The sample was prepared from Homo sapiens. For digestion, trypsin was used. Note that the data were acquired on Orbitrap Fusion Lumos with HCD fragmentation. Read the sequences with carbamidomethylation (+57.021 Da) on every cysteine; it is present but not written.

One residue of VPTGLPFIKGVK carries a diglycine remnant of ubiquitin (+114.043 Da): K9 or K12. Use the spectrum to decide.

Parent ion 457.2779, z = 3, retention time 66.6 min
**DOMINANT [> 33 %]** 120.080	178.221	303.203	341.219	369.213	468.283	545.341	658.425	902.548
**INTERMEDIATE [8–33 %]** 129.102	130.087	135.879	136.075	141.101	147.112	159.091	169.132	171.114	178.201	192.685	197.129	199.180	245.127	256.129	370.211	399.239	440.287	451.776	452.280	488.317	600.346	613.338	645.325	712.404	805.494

VPTGLPFIK(gg)GVK, modified at K9. Localization to K9 is in line with y_1 at 147.112 and y_3 at 303.203; localization to K12 is not.

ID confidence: 99%
Ion assignments: 545.341 is y_4, 120.080 is imm. F, 468.283 is b_5, 902.548 is y_7, 658.425 is y_5, 369.213 is int. PTGL, 303.203 is y_3, 129.102 is y_1-H2O, 147.112 is y_1, 440.287 is a_5, 805.494 is y_6, 256.129 is int. PTG, 130.087 is y_1-NH3, 613.338 is int. PTGLPF, 600.346 is int. PFIK(gg), 451.776 is y_7^2, 712.404 is b_7, 245.127 is int. PF, 169.132 is a_2, 197.129 is b_2, 399.239 is int. K(gg)GV, 171.114 is int. GL